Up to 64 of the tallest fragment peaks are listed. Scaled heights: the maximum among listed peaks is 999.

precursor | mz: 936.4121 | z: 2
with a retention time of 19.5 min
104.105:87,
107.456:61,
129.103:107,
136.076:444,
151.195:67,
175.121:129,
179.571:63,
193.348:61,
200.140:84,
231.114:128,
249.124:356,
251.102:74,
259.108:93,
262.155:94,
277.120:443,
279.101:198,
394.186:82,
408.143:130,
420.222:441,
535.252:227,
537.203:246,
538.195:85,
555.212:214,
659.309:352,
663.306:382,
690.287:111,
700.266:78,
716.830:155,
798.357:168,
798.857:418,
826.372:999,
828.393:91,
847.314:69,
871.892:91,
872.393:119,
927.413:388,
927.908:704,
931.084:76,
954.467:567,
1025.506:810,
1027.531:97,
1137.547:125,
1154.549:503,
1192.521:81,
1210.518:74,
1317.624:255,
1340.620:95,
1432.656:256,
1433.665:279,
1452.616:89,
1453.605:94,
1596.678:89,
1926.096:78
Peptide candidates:
1. EFYDYEAKYQDSASR: very strong, 99%
Elemental formula: C83H114N20O30 | Explained intensity: 81% | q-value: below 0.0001 | Taxon: Acididesulfobacillus acetoxydans | Neutral mass: 1870.810 Da | Order not fixed by the main ion series: S12-A13
Assigned peaks: 175.121 -> y1, 262.155 -> y2, 420.222 -> y4, 535.252 -> y5, 663.306 -> y6, 826.372 -> y7, 954.467 -> y8, 1025.506 -> y9, 1154.549 -> y10, 1317.624 -> y11, 659.309 -> y11^2, 1432.656 -> y12, 716.830 -> y12^2, 798.357 -> y13^2, 871.892 -> y14^2, 277.120 -> b2, 555.212 -> b4, 847.314 -> b6, 1452.616 -> b11, 259.108 -> b2-H2O, 537.203 -> b4-H2O, 700.266 -> b5-H2O, 249.124 -> a2, 927.413 -> prec-H2O^2, 927.908 -> prec-NH3^2, 200.140 -> internal AK, 251.102 -> internal YD-CO, 279.101 -> internal YD, 408.143 -> internal DYE, 136.076 -> immonium Y, 872.393 -> y14^2 iso1, 1433.665 -> y12 iso1

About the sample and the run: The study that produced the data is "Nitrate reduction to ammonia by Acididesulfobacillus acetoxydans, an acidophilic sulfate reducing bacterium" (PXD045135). Derived from Acididesulfobacillus acetoxydans. Sample details: strain: DSM 29876; material: cells; medium: anoxic basal medium with glycerol and yeast extract; time: mid-exponential phase; treatment: nitrate as electron acceptor (20 mM nitrate). Protease used: trypsin. Precursors were fragmented using HCD; instrument: Orbitrap Exploris 480.